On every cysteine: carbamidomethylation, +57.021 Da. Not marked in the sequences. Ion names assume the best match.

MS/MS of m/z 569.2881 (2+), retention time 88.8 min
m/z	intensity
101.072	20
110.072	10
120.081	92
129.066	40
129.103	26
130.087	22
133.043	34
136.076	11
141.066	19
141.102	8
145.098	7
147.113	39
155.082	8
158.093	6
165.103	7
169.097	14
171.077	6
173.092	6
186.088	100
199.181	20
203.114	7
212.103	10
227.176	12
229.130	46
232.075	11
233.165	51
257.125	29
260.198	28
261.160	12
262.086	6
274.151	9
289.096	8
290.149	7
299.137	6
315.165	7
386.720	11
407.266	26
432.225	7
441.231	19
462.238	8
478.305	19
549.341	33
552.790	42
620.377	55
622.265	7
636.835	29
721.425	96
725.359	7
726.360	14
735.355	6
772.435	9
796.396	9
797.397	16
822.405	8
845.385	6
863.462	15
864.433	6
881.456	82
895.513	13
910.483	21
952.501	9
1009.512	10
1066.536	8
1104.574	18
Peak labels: 101.07 [a2], 120.08 [F immonium], 129.07 [b2], 129.10 [y1-H2O], 130.09 [y1-NH3], 133.04 [C(cam) immonium], 145.10 [TA-CO internal], 147.11 [y1], 155.08 [TA-H2O internal], 158.09 [a3], 173.09 [TA internal], 186.09 [b3], 229.13 [a4], 232.08 [AC internal], 233.17 [FL-CO internal], 257.13 [b4], 260.20 [y2], 261.16 [FL internal], 262.09 [CT internal], 289.10 [GAC internal], 290.15 [AAF internal], 315.17 [TAAA internal], 407.27 [y3], 432.23 [y8-H2O(2+)], 441.23 [y8(2+)], 478.31 [y4], 549.34 [y5], 620.38 [y6], 721.43 [y7], 864.43 [y8-NH3], 881.46 [y8], 952.50 [y9], 1009.51 [y10], 1066.54 [y11]
Best match: AGGACTAAAFLK
Est. probability: 0.99
Modified residues: only the fixed ones | Calculated mass: 1136.5648 Da | Precursor mass error: -2.8 ppm | Backbone bonds with an ion: 11 of 11 | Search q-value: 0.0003 | Neutral mass: 1136.562 Da

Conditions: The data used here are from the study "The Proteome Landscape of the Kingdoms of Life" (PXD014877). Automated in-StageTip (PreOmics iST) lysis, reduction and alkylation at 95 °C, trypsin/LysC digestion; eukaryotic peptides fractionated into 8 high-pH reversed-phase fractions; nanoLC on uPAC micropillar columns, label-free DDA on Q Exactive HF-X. Recorded for this sample: organism: Gallus gallus; fraction: high-pH fraction 7. Protease for the digest: trypsin. Fragmentation technique: HCD.